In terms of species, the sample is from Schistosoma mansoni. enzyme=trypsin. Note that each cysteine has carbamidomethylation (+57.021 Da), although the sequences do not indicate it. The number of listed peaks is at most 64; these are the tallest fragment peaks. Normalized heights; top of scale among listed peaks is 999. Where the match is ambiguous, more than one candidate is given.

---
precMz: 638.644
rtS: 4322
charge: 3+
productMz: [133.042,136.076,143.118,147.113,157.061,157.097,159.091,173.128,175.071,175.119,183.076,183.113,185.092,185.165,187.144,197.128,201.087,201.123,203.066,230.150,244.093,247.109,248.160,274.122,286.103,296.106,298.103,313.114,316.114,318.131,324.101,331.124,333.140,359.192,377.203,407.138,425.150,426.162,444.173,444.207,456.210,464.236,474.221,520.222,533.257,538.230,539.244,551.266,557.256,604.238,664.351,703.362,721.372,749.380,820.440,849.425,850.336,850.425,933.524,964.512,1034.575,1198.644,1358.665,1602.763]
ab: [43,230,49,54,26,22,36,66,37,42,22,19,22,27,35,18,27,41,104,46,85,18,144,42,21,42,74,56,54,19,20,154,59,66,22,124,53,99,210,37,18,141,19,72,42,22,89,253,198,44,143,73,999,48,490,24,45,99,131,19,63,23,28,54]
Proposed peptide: (ac)-ASDQICYTLVGLSSETK
Confidence: 0.99
Monoisotopic mass: 1912.9088 Da | Intensity explained: 85% | Backbone bonds with an ion: 14 of 16 | Source protein: Coatomer subunit beta (A0A3Q0KKR9) | Order not shown by the fragments: A1-S2, C6-Y7
Matched peaks: 133.042 -> imm C(cam) | 136.076 -> imm Y | 147.113 -> y1 | 157.061 -> internal SS-H2O | 157.097 -> internal VG | 173.128 -> internal LS-CO | 175.071 -> internal SS | 183.076 -> b2-H2O | 183.113 -> internal LS-H2O | 201.087 -> b2 | 201.123 -> internal LS | 203.066 -> internal SD | 230.150 -> y2-H2O | 244.093 -> internal DQ | 248.160 -> y2 | 274.122 -> internal IC | 296.106 -> internal CY-CO | 298.103 -> b3-H2O | 313.114 -> internal SDQ-H2O | 316.114 -> b3 | 318.131 -> internal SET | 324.101 -> internal CY | 331.124 -> internal SDQ | 359.192 -> y3-H2O | 377.203 -> y3 | 407.138 -> internal CYT-H2O | 425.150 -> internal CYT | 426.162 -> b4-H2O | 444.173 -> b4 | 444.207 -> internal SDQI | 464.236 -> y4 | 533.257 -> y5-H2O | 538.230 -> internal ICYT | 539.244 -> b5-H2O | 551.266 -> y5 | 557.256 -> b5 | 664.351 -> y6 | 703.362 -> y7-H2O | 721.372 -> y7 | 820.440 -> y8 | 933.524 -> y9 | 1034.575 -> y10